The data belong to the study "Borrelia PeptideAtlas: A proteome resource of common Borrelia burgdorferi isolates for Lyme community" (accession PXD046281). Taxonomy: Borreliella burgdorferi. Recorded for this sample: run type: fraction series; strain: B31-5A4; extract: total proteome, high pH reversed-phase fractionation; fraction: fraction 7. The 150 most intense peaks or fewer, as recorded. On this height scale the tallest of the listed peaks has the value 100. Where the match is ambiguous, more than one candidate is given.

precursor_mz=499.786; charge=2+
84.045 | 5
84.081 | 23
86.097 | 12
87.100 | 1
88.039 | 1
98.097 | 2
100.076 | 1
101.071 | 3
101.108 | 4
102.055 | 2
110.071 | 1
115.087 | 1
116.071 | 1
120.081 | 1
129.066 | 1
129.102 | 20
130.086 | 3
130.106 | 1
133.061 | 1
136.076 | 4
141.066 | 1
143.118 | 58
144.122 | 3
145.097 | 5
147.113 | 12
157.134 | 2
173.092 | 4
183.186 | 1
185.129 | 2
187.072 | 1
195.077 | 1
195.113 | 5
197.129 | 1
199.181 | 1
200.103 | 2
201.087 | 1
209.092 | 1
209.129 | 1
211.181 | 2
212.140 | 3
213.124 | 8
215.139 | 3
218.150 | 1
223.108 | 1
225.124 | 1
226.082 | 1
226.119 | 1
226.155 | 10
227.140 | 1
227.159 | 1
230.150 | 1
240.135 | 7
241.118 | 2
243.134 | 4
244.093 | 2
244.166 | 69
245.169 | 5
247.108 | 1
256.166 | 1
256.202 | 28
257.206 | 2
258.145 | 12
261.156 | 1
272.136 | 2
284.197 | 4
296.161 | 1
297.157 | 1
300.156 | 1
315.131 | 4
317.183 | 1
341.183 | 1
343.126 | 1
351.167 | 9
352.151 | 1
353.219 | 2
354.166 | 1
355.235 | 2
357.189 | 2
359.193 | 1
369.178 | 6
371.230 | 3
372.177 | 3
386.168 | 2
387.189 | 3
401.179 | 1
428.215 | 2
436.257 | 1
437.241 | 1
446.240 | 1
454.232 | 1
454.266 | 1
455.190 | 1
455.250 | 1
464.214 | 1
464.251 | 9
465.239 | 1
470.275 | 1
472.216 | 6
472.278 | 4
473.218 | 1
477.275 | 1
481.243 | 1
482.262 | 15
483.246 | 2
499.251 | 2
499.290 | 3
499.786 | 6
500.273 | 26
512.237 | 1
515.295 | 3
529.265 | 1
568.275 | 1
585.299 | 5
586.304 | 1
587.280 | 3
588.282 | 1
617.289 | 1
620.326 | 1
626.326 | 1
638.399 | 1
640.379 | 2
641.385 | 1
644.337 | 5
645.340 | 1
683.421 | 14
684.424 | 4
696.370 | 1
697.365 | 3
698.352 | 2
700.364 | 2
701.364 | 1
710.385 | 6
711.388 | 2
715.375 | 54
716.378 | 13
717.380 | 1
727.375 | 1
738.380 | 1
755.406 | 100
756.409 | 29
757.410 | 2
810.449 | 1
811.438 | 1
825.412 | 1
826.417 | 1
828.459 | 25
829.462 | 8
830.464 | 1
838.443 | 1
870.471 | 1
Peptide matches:
  (ac)-KLELNN(deam)KP, probability 0.85
Matched intensity: 63%
Cleavages seen: 5 of 7
Neutral mass: 997.557 Da
What each peak is: 84.045 [imm E-H2O] | 84.081 [imm K-NH3] | 86.097 [imm L/I] | 87.100 [imm L/I isotope] | 101.108 [imm K] | 102.055 [imm E] | 116.071 [y1] | 143.118 [a1] | 144.122 [a1 isotope] | 215.139 [internal-LE-CO] | 225.124 [internal-LE-H2O] | 226.155 [y2-H2O] | 227.140 [y2-NH3] | 227.159 [y2-H2O isotope] | 243.134 [internal-LE] | 244.166 [y2] | 245.169 [y2 isotope] | 256.202 [a2] | 257.206 [a2 isotope] | 284.197 [b2] | 341.183 [y3-H2O] | 359.193 [y3] | 470.275 [internal-LELN] | 472.216 [internal-ELNN(deam)] | 473.218 [internal-ELNN(deam) isotope] | 499.786 [prec++] | 640.379 [b5] | 641.385 [b5 isotope] | 697.365 [y6-H2O] | 698.352 [y6-NH3] | 715.375 [y6] | 716.378 [y6 isotope] | 717.380 [y6 2nd isotope] | 738.380 [b6-NH3] | 755.406 [b6] | 756.409 [b6 isotope] | 757.410 [b6 2nd isotope] | 810.449 [y7-H2O] | 811.438 [y7-NH3] | 828.459 [y7] | 829.462 [y7 isotope] | 830.464 [y7 2nd isotope]